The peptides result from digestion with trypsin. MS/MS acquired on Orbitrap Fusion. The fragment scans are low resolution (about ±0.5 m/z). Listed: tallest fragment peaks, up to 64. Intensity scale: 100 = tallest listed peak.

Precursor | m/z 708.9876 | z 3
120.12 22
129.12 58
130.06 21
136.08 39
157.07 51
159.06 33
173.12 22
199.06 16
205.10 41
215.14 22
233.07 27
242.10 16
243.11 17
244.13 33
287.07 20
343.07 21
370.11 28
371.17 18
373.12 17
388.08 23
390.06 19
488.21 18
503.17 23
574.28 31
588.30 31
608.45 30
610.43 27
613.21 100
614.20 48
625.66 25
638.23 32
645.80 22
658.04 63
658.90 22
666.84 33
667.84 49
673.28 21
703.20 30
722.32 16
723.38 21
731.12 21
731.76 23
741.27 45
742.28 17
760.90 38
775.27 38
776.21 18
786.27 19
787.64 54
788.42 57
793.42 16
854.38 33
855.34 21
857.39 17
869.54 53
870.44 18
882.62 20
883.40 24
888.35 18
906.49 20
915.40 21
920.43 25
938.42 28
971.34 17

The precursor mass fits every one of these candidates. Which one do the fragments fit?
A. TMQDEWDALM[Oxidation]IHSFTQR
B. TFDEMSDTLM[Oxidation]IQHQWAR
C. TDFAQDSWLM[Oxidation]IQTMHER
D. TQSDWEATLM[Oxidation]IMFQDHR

A, which is TMQDEWDALM[Oxidation]IHSFTQR. In terms of matched b and y ions, the counts are 11 for A, 1 for B, 2 for C and 1 for D.

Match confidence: 0.99
Ions assigned:
120.12 → immonium F
157.07 → y(1)-H2O
159.06 → immonium W
205.10 → a(2)
215.14 → b(2)-H2O
233.07 → b(2)
343.07 → b(3)-H2O
610.43 → y(10)++ or b(10)-H2O++
638.23 → y(5)
666.84 → b(11)-H2O++
667.84 → y(11)++
703.20 → p-H2O+++
760.90 → y(12)++
775.27 → y(6)
776.21 → y(6) iso1
787.64 → b(13)++
883.40 → y(14)++
888.35 → y(7) or b(7)-H2O
906.49 → b(7)